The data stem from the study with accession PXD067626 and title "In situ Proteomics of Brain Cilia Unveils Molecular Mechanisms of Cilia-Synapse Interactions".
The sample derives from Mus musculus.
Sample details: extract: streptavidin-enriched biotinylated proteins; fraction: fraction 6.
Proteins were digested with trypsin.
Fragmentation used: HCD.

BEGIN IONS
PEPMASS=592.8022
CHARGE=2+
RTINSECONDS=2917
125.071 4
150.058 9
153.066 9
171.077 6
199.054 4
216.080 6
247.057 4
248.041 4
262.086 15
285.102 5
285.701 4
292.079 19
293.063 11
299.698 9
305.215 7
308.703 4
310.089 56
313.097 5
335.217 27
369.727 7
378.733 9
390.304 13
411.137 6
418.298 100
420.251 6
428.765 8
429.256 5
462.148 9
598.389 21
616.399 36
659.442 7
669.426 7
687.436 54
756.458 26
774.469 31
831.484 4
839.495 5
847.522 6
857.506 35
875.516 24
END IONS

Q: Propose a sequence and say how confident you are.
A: [TMTpro]-LPTASTC[Carbamidomethyl]M
How sure: 99%

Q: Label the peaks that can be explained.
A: y1 at 150.058 | int TC[Carbamidomethyl] at 262.086 | y2-H2O at 292.079 | tag ion at 305.215 | y2 at 310.089 | a1 at 390.304 | y3 at 411.137 | b1 at 418.298 | b3-H2O at 598.389 | b3 at 616.399 | a4 at 659.442 | b4-H2O at 669.426 | b4 at 687.436 | b5-H2O at 756.458 | b5 at 774.469 | a6 at 847.522 | b6-H2O at 857.506 | b6 at 875.516

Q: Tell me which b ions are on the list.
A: b1, b3, b4, b5 and b6.